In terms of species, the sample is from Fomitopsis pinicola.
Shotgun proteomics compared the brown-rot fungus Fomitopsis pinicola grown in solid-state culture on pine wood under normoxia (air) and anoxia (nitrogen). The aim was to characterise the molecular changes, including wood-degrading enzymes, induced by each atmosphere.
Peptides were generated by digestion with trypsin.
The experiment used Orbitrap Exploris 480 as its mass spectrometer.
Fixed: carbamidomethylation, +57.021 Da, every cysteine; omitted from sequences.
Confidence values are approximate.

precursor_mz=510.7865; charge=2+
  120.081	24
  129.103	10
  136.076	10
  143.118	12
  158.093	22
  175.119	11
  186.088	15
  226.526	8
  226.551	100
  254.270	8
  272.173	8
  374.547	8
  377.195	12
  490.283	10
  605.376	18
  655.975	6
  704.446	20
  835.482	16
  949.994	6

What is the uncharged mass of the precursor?
(m/z − 1.00728) × 2 = 1019.558 Da.

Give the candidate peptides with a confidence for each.
NAMVAVFLR
Confidence: 0.99
Other candidates: n/a

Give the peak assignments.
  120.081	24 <immonium F>
  129.103	10 <none>
  136.076	10 <none>
  143.118	12 <none>
  158.093	22 <a2>
  175.119	11 <y1>
  186.088	15 <b2>
  226.526	8 <none>
  226.551	100 <none>
  254.270	8 <none>
  272.173	8 <none>
  374.547	8 <none>
  377.195	12 <none>
  490.283	10 <none>
  605.376	18 <y5>
  655.975	6 <none>
  704.446	20 <y6>
  835.482	16 <y7>
  949.994	6 <none>

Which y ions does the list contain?
y1, y5, y6 and y7.

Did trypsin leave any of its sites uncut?
No, none.